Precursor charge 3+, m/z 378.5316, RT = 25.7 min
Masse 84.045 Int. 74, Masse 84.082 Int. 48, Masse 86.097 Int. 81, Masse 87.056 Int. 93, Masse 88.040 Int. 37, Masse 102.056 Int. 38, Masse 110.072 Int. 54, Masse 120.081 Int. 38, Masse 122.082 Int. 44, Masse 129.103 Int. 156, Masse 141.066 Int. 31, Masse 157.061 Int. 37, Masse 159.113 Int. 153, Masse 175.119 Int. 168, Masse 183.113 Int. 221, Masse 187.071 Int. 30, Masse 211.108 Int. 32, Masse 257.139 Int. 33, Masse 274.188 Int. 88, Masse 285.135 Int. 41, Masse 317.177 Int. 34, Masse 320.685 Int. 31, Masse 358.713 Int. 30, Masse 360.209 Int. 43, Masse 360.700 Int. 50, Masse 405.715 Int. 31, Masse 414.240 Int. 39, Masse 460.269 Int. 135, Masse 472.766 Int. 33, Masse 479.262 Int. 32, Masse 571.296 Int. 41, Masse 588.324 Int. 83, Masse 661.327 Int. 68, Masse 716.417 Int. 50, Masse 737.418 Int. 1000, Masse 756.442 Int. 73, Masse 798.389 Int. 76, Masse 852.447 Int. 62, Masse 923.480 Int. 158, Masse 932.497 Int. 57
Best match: NSSEKQWVR - highly likely
Modifications: none
Calculated monoisotopic mass: 1132.5625 Da
Precursor mass error: +9.2 ppm
Explained intensity: 25%
Bonds covered: 6 of 8
Protein match: U3 small nucleolar RNA-associated protein 4 homolog (UTP4, Q969X6)
Position in protein: 271-279
Neutral mass: 1132.573 Da
Stretches of unproven order: N1-S2, S3-E4
Marked peaks:
ion	m/z
imm(E-H2O)	84.05
imm(K-NH3)	84.08
a1	87.06
imm(E)	102.06
y1	175.12
y2	274.19
y5++	358.71
y3	460.27
y4-NH3	571.30
y4	588.32
y5	716.42
y7	932.50

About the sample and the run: Biological source: Homo sapiens. Conditions of this sample: extract: MHC class I immunoprecipitated peptides. Prep note: protease digestion skipped. Instrument for these spectra: orbitrap.